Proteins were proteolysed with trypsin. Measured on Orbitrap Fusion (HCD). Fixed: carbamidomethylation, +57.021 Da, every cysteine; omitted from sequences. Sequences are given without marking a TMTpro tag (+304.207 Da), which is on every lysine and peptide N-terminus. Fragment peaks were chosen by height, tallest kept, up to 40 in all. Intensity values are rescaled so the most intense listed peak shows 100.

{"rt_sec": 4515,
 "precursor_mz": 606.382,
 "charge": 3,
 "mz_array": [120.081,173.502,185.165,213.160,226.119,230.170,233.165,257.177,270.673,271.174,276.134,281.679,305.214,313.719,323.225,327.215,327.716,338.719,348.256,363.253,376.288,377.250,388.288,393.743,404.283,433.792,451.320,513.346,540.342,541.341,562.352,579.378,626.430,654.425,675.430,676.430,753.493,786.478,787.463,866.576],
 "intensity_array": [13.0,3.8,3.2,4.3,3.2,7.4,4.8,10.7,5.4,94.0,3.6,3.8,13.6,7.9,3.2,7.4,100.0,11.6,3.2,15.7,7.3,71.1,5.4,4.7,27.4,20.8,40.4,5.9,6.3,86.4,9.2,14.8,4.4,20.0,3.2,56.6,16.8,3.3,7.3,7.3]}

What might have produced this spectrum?
VHIVLFQPQK
How sure: 99%
Other possibilities: none close

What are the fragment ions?
b3++ 327.72 | b2++ 271.17 | b2 541.34 | b4++ 377.25 | y3 676.43 | y1 451.32 | b1 404.28 | b5++ 433.79 | b3 654.43 | b4 753.49 | y2 579.38 | intact tag 305.21 | imm(F) 120.08 | y3++ 338.72 | y2-NH3 562.35 | a1 376.29 | y4-NH3 787.46 | b5 866.58 | a2 513.35 | a3 626.43 | internal IV 213.16 | y2-NH3++ 281.68 | internal FQ 276.13 | y4-H2O 786.48 | internal IV-CO 185.17 | internal QP 226.12

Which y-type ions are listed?
y1, y2 and y3.

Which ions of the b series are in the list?
b1, b2, b3, b4 and b5.